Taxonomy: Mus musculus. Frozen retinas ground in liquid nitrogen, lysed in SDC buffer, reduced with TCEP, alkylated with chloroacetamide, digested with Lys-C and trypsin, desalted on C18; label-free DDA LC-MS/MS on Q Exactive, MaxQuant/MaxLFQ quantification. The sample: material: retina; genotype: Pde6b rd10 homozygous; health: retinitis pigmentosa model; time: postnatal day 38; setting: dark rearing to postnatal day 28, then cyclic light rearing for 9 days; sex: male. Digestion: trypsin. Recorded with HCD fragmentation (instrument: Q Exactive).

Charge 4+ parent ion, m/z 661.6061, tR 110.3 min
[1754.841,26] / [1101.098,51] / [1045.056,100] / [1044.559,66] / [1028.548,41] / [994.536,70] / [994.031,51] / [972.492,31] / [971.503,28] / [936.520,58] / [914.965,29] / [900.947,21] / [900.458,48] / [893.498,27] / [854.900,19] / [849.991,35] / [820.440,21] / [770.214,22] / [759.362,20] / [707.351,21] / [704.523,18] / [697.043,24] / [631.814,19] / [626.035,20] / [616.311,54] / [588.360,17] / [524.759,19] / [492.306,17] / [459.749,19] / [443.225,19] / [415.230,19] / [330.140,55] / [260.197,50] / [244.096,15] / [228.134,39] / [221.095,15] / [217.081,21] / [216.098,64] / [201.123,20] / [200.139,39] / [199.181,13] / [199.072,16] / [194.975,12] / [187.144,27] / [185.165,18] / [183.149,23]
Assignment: SQNIITDSSSLNAEAIRQRLADLK (very likely)
Mods: none | Chemical formula: C110H191N35O40 | Calculated mass: 2642.3988 Da | Intensity explained: 43% | From protein: Spectrin beta chain, non-erythrocytic 1 (Sptbn1, Q62261) | Protein positions: 1548-1571 | Protein's organism: Mus musculus
Identified fragments: 199.072 is b(2)-NH3, 216.098 is b(2), 260.197 is y(2), 330.140 is b(3), 415.230 is a(4), 443.225 is b(4), 936.520 is y(17)++, 994.031 is y(18)++, 994.536 is y(18)++ M+1, 1044.559 is y(19)++, 1045.056 is y(19)++ M+1, 1101.098 is y(20)++